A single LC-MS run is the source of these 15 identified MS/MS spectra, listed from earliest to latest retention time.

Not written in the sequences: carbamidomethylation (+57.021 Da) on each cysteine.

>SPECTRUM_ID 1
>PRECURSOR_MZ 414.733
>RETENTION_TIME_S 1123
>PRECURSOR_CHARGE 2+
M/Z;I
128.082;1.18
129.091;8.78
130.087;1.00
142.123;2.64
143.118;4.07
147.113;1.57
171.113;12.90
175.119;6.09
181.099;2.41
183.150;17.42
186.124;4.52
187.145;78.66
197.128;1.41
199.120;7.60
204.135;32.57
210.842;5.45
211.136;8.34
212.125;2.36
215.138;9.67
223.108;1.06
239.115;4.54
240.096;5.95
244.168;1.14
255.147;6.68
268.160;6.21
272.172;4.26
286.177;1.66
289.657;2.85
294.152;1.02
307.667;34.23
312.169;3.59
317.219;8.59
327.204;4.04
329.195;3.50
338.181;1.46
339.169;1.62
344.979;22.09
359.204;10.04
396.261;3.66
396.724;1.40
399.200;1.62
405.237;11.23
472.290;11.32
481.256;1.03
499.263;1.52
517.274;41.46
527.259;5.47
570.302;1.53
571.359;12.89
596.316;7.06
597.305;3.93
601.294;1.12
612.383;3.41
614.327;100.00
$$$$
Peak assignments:
175.119 → y1
272.172 → y2
329.195 → y3
517.274 → y5
614.327 → y6
307.667 → y6(2+)
215.138 → b2
255.147 → y2-NH3
312.169 → y3-NH3
399.200 → y4-NH3
499.263 → y5-H2O
596.316 → y6-H2O
597.305 → y6-NH3
197.128 → b2-H2O
187.145 → a2
Proposed peptide: TLPTSGPR
Probability correct: 99%
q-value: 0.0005; Measured neutral mass: 827.451 Da

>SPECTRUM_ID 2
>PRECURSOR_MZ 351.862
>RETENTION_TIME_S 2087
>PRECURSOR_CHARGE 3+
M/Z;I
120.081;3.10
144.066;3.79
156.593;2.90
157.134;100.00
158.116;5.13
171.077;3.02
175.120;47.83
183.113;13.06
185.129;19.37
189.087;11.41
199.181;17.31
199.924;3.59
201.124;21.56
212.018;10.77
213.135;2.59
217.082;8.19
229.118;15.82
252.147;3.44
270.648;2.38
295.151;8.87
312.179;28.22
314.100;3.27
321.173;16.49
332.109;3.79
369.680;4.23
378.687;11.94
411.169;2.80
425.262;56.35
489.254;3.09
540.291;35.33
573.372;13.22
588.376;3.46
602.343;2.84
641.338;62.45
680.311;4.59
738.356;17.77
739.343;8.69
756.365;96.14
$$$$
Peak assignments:
175.120 → y1
312.179 → y2
156.593 → y2(2+)
425.262 → y3
213.135 → y3(2+)
540.291 → y4
270.648 → y4(2+)
641.338 → y5
321.173 → y5(2+)
756.365 → y6
378.687 → y6(2+)
185.129 → b2
295.151 → y2-NH3
738.356 → y6-H2O
739.343 → y6-NH3
369.680 → y6-H2O(2+)
157.134 → a2
189.087 → internal DT-CO
201.124 → internal ID-CO
217.082 → internal DT
229.118 → internal ID
314.100 → internal DTD-H2O
332.109 → internal DTD
Proposed peptide: ALIDTDLHR
Probability correct: 99%
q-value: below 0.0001; Measured neutral mass: 1052.564 Da

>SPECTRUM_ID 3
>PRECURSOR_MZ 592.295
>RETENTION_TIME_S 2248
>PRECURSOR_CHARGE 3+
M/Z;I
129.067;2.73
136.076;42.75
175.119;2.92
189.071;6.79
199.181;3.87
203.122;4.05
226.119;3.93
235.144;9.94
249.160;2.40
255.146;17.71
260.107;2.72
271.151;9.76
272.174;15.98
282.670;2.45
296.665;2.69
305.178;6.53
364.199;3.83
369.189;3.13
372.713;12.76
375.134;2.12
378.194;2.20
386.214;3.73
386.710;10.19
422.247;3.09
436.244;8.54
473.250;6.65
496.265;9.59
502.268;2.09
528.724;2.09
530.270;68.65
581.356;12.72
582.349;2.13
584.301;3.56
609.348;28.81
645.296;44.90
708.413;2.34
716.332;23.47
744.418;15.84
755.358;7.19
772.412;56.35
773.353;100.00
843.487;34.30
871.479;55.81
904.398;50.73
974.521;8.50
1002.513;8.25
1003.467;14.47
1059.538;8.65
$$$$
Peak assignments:
175.119 → y1
272.174 → y2
386.214 → y3
473.250 → y4
530.270 → y5
645.296 → y6
716.332 → y7
773.353 → y8
904.398 → y9
1003.467 → y10
271.151 → b3
496.265 → b5
609.348 → b6
305.178 → b6(2+)
772.412 → b7
386.710 → b7(2+)
871.479 → b8
436.244 → b8(2+)
1002.513 → b9
1059.538 → b10
255.146 → y2-NH3
369.189 → y3-NH3
296.665 → b6-NH3(2+)
378.194 → b7-NH3(2+)
581.356 → a6
744.418 → a7
843.487 → a8
974.521 → a9
129.067 → internal GA
189.071 → internal MG
226.119 → internal PQ
260.107 → internal MGA
375.134 → internal MGAD
502.268 → internal PQLY
136.076 → Y immonium
Proposed peptide: GGRPQLYVMGADGSNPR
Probability correct: 99%
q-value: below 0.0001; Measured neutral mass: 1773.863 Da

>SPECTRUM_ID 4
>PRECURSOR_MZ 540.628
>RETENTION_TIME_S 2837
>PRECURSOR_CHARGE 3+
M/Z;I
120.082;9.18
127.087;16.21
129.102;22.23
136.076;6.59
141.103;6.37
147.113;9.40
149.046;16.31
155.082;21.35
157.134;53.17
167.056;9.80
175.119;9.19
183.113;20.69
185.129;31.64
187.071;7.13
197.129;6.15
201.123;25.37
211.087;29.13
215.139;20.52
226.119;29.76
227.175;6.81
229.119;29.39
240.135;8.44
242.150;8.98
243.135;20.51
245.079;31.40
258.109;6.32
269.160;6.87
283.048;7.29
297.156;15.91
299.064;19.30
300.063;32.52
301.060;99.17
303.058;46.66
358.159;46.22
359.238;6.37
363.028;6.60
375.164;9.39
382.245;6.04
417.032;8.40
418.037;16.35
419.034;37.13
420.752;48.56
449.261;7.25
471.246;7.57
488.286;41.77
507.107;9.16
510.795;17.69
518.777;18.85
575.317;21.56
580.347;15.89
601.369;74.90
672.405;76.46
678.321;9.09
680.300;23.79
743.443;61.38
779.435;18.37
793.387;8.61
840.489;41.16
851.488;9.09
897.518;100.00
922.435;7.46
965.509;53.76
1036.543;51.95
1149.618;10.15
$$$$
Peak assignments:
147.113 → y1
580.347 → y5
779.435 → y7
965.509 → y9
1036.543 → y10
518.777 → y10(2+)
1149.618 → y11
575.317 → y11(2+)
229.119 → b2
358.159 → b3
471.246 → b4
129.102 → y1-H2O
201.123 → a2
258.109 → internal AGE
120.082 → F immonium
Proposed peptide: LDELLAGEAQGFTKK
Probability correct: 99%
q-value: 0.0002; Measured neutral mass: 1618.862 Da
Probable second peptide in the scan: ALGPAAIEIAR/2 at m/z 541.32, with y1 175.119, b2 185.129, b3 242.150, y3 359.238, y4 488.286, y5 601.369, y6 672.405, y7 743.443, y8 840.489, y9 897.518

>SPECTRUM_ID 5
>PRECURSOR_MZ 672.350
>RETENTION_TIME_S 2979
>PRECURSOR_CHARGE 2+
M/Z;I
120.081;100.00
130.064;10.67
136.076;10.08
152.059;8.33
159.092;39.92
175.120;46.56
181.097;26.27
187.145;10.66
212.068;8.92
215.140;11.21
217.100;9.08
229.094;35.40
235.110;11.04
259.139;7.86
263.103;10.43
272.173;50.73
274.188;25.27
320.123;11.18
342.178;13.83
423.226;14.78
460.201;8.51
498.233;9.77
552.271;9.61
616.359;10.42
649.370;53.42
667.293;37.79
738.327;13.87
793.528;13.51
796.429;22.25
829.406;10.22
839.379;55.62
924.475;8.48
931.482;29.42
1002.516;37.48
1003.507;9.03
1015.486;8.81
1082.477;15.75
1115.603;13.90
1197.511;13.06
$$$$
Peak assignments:
175.120 → y1
274.188 → y2
931.482 → y8
1002.516 → y9
1115.603 → y10
229.094 → b2
342.178 → b3
212.068 → b2-NH3
Proposed peptide: NNLATQVVDDVR
Probability correct: 90%
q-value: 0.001; Measured neutral mass: 1342.685 Da

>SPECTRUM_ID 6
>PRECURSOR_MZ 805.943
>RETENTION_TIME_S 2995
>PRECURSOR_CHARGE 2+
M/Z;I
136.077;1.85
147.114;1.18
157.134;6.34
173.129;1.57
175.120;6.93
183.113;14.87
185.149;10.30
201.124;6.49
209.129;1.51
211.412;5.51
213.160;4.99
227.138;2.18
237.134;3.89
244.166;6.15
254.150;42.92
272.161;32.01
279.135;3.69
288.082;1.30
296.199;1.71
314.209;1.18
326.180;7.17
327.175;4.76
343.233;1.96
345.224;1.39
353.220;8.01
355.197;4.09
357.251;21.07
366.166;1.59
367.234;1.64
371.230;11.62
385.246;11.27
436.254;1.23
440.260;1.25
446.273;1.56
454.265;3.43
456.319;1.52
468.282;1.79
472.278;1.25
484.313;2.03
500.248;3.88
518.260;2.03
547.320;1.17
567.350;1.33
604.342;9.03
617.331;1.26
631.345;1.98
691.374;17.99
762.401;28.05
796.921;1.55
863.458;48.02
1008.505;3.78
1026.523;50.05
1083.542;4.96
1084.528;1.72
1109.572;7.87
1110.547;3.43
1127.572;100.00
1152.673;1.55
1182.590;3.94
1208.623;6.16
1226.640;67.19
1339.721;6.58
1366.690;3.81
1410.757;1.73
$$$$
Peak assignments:
175.120 → y1
345.224 → y3
446.273 → y4
547.320 → y5
604.342 → y6
691.374 → y7
863.458 → y9
1026.523 → y10
1127.572 → y11
1226.640 → y12
1339.721 → y13
1410.757 → y14
201.124 → b2
272.161 → b3
385.246 → b4
484.313 → b5
1008.505 → y10-H2O
1110.547 → y11-NH3
1208.623 → y12-H2O
183.113 → b2-H2O
254.150 → b3-H2O
367.234 → b4-H2O
567.350 → b6-H2O
173.129 → a2
244.166 → a3
357.251 → a4
456.319 → a5
213.160 → internal IV
296.199 → internal IVT-H2O
314.209 → internal IVT
366.166 → internal TYT
371.230 → internal SAIV
136.077 → Y immonium
Proposed peptide: LSAIVTYTASGTTGLR
Probability correct: 99%
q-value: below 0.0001; Measured neutral mass: 1609.871 Da

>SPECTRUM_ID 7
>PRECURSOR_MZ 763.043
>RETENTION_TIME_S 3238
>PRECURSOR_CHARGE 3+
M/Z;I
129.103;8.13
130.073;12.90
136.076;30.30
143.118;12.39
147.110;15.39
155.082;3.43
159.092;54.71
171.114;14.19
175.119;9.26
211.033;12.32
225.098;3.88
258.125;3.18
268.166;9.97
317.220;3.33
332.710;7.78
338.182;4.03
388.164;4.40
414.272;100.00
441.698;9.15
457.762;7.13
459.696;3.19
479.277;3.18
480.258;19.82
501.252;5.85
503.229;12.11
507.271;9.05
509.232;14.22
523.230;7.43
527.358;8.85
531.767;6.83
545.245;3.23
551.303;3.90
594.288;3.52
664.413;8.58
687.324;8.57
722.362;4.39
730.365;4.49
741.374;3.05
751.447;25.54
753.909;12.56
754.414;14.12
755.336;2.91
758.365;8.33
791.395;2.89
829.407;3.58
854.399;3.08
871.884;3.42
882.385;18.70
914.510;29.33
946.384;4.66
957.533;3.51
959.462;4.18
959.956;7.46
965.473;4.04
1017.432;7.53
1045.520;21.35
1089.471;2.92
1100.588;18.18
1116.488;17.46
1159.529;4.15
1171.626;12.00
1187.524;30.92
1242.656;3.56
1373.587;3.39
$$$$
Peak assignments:
147.110 → y1
317.220 → y3
414.272 → y4
527.358 → y5
664.413 → y6
332.710 → y6(2+)
751.447 → y7
914.510 → y8
457.762 → y8(2+)
1100.588 → y9
1171.626 → y10
1242.656 → y11
959.462 → y16(2+)
171.114 → b2
507.271 → b5
594.288 → b6
722.362 → b7
882.385 → b8
441.698 → b8(2+)
523.230 → b9(2+)
1116.488 → b10
1187.524 → b11
1373.587 → b12
129.103 → y1-H2O
871.884 → b15-H2O(2+)
143.118 → a2
854.399 → a8
1159.529 → a11
155.082 → internal PG
225.098 → internal HS
258.125 → internal AW
268.166 → internal IPG
338.182 → internal SHI
388.164 → internal YSH
136.076 → Y immonium
159.092 → W immonium
959.956 → y16(2+)+i
Proposed peptide: VAAQHSQCYAAWYSHIPGLK
Probability correct: 99%
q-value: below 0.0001; Measured neutral mass: 2286.107 Da

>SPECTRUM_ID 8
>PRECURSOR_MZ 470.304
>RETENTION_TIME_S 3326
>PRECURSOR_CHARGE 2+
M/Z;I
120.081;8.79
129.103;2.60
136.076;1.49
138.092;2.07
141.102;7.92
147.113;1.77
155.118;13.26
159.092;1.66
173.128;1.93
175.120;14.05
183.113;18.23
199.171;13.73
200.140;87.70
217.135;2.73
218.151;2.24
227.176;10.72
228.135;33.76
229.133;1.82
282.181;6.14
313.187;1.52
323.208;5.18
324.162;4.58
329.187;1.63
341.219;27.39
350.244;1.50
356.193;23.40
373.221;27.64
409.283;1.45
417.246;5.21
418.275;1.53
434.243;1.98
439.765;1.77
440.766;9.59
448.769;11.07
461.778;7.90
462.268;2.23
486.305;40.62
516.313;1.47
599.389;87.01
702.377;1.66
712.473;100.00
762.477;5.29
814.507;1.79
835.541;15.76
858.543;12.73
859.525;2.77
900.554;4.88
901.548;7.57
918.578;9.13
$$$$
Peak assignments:
175.120 → y1
373.221 → y3
486.305 → y4
599.389 → y5
712.473 → y6
228.135 → b2
341.219 → b3
356.193 → y3-NH3
323.208 → b3-H2O
200.140 → a2
227.176 → internal LL
Proposed peptide: NLLLLPTR
Probability correct: 99%
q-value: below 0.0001; Measured neutral mass: 938.593 Da

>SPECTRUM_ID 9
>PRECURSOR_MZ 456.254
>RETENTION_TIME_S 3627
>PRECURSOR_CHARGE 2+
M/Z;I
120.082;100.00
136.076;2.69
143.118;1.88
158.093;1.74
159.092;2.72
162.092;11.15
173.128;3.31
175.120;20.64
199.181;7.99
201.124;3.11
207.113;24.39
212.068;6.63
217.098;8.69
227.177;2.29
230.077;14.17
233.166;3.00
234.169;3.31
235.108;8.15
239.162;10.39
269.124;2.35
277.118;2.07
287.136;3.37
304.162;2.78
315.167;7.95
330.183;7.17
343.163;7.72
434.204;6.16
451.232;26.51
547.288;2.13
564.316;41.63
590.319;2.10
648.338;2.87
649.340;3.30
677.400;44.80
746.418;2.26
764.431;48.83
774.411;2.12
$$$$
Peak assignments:
175.120 → y1
304.162 → y2
451.232 → y3
564.316 → y4
677.400 → y5
764.431 → y6
235.108 → b2
158.093 → y1-NH3
287.136 → y2-NH3
434.204 → y3-NH3
547.288 → y4-NH3
746.418 → y6-H2O
217.098 → b2-H2O
330.183 → b3-H2O
207.113 → a2
173.128 → internal SL-CO
199.181 → internal LL-CO
201.124 → internal SL
227.177 → internal LL
277.118 → internal FE
120.082 → F immonium
Proposed peptide: FSLLFER
Probability correct: 99%
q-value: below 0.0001; Measured neutral mass: 910.493 Da

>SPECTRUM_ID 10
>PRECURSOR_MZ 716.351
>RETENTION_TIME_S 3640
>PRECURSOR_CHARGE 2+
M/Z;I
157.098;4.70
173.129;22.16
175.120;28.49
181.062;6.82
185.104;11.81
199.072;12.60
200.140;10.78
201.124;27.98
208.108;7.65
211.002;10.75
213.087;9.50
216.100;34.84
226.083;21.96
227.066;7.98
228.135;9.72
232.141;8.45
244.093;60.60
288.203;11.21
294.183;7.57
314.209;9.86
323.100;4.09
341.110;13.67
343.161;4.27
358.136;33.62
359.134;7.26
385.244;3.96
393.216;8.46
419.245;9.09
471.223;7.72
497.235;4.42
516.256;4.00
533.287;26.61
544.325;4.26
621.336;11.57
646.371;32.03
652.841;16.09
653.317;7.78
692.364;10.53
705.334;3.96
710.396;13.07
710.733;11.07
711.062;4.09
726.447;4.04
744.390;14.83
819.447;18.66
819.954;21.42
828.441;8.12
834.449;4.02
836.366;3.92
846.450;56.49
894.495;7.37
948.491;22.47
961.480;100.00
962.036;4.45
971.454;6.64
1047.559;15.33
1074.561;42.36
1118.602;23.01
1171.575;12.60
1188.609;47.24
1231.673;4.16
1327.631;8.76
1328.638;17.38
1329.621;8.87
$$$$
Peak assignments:
175.120 → y1
288.203 → y2
419.245 → y3
533.287 → y4
646.371 → y5
846.450 → y7
961.480 → y8
1074.561 → y9
1188.609 → y10
244.093 → b2
358.136 → b3
471.223 → b4
516.256 → y4-NH3
828.441 → y7-H2O
1171.575 → y10-NH3
226.083 → b2-H2O
227.066 → b2-NH3
341.110 → b3-NH3
216.100 → a2
200.140 → internal NL-CO
228.135 → internal NL
343.161 → internal NLD
Proposed peptide: NENLDEALNMIR
Probability correct: 99%
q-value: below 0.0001; Measured neutral mass: 1430.687 Da

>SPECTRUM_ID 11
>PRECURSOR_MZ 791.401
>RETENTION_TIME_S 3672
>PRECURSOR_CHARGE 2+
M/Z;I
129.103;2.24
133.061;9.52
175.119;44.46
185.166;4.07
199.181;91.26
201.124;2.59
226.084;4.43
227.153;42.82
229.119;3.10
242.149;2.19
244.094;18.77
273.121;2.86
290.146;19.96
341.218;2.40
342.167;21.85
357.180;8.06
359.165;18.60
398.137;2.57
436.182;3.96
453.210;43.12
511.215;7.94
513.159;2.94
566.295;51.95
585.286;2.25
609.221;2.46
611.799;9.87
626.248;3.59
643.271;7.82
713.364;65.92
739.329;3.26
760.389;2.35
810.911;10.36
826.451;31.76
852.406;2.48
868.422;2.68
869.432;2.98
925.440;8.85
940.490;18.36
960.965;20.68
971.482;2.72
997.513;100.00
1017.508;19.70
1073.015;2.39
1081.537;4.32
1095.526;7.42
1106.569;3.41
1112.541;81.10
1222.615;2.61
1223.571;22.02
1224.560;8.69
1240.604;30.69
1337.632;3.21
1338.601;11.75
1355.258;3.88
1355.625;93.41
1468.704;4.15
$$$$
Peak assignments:
175.119 → y1
290.146 → y2
453.210 → y3
566.295 → y4
713.364 → y5
826.451 → y6
940.490 → y7
997.513 → y8
1112.541 → y9
1240.604 → y10
1355.625 → y11
1468.704 → y12
585.286 → b5
869.432 → b8
273.121 → y2-NH3
436.182 → y3-NH3
1223.571 → y10-NH3
611.799 → y10-H2O(2+)
1338.601 → y11-NH3
739.329 → b7-NH3
852.406 → b8-NH3
199.181 → a2
201.124 → internal LD-CO
229.119 → internal LD
244.094 → internal DQ
357.180 → internal LDQ
Proposed peptide: LLDQDGNLFLYDR
Probability correct: 99%
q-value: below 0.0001; Measured neutral mass: 1580.787 Da

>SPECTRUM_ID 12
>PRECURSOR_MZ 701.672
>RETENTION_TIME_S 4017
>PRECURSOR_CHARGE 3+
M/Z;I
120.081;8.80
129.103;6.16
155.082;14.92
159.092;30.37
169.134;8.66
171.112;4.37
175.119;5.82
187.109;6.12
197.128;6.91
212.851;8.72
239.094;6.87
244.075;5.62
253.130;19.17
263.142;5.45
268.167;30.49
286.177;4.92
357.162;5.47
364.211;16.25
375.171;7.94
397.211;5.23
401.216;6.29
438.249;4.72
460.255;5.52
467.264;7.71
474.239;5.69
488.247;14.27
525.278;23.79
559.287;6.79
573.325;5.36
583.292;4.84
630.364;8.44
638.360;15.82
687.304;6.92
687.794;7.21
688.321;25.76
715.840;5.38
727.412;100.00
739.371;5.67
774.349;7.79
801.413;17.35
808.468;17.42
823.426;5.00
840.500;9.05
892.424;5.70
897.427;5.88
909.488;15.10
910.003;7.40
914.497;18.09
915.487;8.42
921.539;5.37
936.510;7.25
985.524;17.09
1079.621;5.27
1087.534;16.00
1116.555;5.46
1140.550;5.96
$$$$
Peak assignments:
460.255 → y4
630.364 → y6
727.412 → y7
364.211 → y7(2+)
840.500 → y8
375.171 → b3
474.239 → b4
774.349 → b7
129.103 → y1-H2O
244.075 → b2-H2O
357.162 → b3-H2O
268.167 → internal IPG
467.264 → internal PGLQA
159.092 → W immonium
Proposed peptide: CTIVANDWDGMIPGLQANK
Probability correct: 90%
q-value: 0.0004; Measured neutral mass: 2101.994 Da

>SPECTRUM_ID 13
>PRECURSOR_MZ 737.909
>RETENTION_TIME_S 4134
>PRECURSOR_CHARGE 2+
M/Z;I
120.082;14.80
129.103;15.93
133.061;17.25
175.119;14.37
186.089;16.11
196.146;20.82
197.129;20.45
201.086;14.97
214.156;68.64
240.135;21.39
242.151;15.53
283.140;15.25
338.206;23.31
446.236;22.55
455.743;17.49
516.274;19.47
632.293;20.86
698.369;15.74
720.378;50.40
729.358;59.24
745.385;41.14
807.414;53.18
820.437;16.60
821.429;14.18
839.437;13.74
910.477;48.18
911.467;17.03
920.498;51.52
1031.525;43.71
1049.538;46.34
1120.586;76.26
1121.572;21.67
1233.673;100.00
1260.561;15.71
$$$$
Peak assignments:
175.119 → y1
720.378 → y5
807.414 → y6
920.498 → y7
1049.538 → y8
1120.586 → y9
1233.673 → y10
242.151 → b2
1031.525 → y8-H2O
516.274 → y8-H2O(2+)
338.206 → b3-NH3
214.156 → a2
201.086 → internal AE
Proposed peptide: QILAELSPYVWR
Probability correct: 99%
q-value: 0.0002; Measured neutral mass: 1473.803 Da
Probable second peptide in the scan: WGVSAAAPVAVAAAGGAAPAAAAEEKTEFDVVLADGGANK/5 at m/z 736.98, with y5 446.236, y8 745.385, b9 839.437, b10 910.477

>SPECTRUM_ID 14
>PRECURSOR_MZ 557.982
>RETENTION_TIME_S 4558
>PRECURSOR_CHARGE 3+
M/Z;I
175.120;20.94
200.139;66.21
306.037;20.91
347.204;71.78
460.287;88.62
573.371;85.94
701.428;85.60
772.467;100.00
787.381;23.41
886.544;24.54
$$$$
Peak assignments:
175.120 → y1
347.204 → y3
460.287 → y4
573.371 → y5
701.428 → y6
772.467 → y7
787.381 → b7
200.139 → a2
Proposed peptide: NLTSEEILAQLLTAR
Probability correct: 99%
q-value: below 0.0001; Measured neutral mass: 1670.924 Da

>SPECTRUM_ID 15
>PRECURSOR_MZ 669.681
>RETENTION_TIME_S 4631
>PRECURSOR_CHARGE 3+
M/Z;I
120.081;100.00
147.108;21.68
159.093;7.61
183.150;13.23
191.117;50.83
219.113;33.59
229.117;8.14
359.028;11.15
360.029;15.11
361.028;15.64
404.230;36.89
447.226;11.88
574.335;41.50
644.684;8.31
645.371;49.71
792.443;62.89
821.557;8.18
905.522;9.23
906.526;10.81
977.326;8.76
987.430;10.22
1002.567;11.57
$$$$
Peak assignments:
404.230 → y3
574.335 → y5
645.371 → y6
792.443 → y7
905.522 → y8
1002.567 → y9
219.113 → b2
447.226 → b4
987.430 → b9-H2O
191.117 → a2
229.117 → internal LD
120.081 → F immonium
159.093 → W immonium
Proposed peptide: AFLDVQEDSPLFAGIWAK
Probability correct: 90%
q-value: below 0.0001; Measured neutral mass: 2006.021 Da

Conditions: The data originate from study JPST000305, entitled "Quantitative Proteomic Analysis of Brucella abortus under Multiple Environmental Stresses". The sample material stems from Brucella abortus. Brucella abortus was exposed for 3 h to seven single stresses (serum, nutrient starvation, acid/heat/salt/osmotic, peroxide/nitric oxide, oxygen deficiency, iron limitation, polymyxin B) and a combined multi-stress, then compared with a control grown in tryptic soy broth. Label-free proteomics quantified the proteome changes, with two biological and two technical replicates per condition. Experimental condition: strain: 104-M; material: cells. Digested with trypsin. The instrument used was Q Exactive.